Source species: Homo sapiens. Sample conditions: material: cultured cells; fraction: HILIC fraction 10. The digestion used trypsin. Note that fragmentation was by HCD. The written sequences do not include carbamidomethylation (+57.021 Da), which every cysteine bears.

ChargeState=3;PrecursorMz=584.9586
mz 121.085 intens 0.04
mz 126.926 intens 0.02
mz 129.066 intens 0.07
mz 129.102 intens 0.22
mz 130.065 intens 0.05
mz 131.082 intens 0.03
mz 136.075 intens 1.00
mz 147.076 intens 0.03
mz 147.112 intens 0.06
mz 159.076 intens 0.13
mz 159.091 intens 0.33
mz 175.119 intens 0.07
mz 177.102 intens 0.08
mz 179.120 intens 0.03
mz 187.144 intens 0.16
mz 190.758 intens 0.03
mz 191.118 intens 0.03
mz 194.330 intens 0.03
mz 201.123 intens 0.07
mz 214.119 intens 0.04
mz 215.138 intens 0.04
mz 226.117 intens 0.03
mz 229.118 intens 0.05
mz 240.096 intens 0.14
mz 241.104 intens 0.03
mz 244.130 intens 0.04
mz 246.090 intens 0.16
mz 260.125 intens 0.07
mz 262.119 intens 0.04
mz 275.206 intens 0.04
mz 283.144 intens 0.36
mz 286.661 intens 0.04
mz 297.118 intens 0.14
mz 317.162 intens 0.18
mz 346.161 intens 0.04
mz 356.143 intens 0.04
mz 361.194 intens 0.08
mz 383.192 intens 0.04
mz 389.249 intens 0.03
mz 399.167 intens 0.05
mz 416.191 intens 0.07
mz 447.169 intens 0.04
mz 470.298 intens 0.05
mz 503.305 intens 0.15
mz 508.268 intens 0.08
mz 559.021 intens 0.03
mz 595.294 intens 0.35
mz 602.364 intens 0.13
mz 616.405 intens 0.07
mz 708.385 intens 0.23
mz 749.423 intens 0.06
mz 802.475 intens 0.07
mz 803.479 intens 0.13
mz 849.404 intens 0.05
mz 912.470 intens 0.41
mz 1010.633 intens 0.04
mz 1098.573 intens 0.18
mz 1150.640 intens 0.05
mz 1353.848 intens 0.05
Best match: YFGGMVWYFVNNKK
Certainty: fairly confident, 90%
Elemental formula: C86H117N19O19S
Precursor mass error: +2.6 ppm
Intensity explained: 41%
Cleavages seen: 6 of 13
Protein match: Small ribosomal subunit protein mS22 (MRPS22, P82650)
Position in protein: 267-280
Species: Homo sapiens
Residues the ladder does not order: Y1-V6, W7-Y8, V10-N11
Assigned peaks: y1-H2O at 129.102, imm(Y) at 136.075, y1 at 147.112, imm(W) at 159.091, internal GGM at 246.090, internal FGG at 262.119, y2 at 275.206, a2 at 283.144, y3 at 389.249, y5 at 602.364, y6 at 749.423, y8 at 1098.573